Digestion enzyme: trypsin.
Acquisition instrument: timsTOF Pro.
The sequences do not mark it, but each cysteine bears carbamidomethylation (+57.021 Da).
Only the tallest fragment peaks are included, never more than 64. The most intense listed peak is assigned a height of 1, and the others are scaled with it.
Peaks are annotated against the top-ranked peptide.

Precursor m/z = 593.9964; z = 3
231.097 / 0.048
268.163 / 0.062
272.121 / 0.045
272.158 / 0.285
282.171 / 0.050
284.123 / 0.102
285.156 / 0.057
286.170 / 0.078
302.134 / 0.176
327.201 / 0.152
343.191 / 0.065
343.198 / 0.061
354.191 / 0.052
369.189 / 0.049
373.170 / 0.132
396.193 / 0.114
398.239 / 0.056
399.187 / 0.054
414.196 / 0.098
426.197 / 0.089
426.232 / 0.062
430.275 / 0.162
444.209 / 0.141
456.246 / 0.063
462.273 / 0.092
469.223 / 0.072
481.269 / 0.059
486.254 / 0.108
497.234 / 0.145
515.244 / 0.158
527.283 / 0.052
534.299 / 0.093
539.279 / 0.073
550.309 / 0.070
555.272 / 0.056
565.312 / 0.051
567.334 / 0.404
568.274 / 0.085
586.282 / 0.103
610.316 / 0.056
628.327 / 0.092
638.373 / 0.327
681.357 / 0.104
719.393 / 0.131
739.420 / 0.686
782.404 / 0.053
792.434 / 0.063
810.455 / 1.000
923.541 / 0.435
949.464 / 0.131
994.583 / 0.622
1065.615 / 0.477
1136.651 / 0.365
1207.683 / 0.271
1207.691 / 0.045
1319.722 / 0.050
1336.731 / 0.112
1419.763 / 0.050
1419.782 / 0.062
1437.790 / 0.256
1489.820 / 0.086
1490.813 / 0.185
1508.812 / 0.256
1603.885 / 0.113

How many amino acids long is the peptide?
Number of residues: 19.

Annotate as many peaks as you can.
430.275: y4; 567.334: y5 +H; 638.373: y6 +A; 739.420: y7 +T; 810.455: y8 +A; 923.541: y9 +L; 462.273: y9^2; 994.583: y10 +A; 1065.615: y11 +A; 1136.651: y12 +A; 1207.691: y13 +A; 1336.731: y14 +E; 1437.790: y15 +T; 719.393: y15^2; 1508.812: y16 +A; 272.158: b3 +SAL; 343.198: b4 +A; 550.309: y5-NH3; 1419.763: y15-H2O; 1490.813: y16-H2O; 1603.885: y17-H2O; 426.232: b5-H2O; 555.272: b6-H2O; 231.097: internal TE; 272.121: internal EAA; 284.123: internal ATE-H2O; 285.156: internal AAAA; 302.134: internal ATE; 327.201: internal AAAL; 373.170: internal ATEA

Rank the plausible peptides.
{"SALATEAAAALATAHALAR": 0.99}

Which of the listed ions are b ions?
b3 and b4.

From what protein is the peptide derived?
Vitamin B12-dependent ribonucleotide reductase (CCNA_01966, A0A0H3C970), residues 379 to 397.

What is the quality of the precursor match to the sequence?
+1.9 ppm, based on a calculated m/z of 593.9952.